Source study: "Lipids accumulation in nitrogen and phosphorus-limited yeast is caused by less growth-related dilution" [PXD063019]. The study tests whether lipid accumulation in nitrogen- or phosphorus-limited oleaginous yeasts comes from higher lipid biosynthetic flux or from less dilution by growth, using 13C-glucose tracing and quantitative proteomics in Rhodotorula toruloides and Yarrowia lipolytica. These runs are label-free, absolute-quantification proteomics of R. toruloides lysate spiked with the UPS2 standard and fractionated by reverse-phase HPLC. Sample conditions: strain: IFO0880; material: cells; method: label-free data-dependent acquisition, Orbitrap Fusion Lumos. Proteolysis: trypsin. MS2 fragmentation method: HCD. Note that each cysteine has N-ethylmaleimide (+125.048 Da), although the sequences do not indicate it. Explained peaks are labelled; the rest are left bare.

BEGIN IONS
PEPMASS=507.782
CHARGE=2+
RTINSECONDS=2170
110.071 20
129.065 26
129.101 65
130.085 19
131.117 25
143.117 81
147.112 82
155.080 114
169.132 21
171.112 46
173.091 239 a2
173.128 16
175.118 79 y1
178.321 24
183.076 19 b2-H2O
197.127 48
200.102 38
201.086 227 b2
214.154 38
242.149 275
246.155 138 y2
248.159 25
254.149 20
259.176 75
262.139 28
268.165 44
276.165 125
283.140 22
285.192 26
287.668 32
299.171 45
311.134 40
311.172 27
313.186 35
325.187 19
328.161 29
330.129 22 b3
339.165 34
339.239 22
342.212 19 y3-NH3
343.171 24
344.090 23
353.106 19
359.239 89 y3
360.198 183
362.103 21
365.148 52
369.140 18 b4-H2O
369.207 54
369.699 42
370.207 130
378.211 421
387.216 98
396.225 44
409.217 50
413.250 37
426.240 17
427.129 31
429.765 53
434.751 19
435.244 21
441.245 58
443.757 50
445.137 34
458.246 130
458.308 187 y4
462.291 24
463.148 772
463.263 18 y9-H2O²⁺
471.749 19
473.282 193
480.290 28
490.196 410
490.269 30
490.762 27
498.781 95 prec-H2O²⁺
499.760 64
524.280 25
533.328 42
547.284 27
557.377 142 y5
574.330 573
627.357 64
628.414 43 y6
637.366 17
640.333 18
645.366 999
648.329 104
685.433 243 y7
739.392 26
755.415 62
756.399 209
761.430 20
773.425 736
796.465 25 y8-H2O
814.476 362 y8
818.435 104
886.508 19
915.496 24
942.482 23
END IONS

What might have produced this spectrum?
1) AEEGAVVLAR | 99%

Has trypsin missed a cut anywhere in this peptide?
No.

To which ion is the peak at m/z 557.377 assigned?
m/z 557.377 is y5: the last 5 residues (VVLAR), charge 1+.

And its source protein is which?
Uncharacterized protein (AAT19DRAFT_8469, A0A2T0AHA1, Rhodotorula toruloides), residues 489 to 498.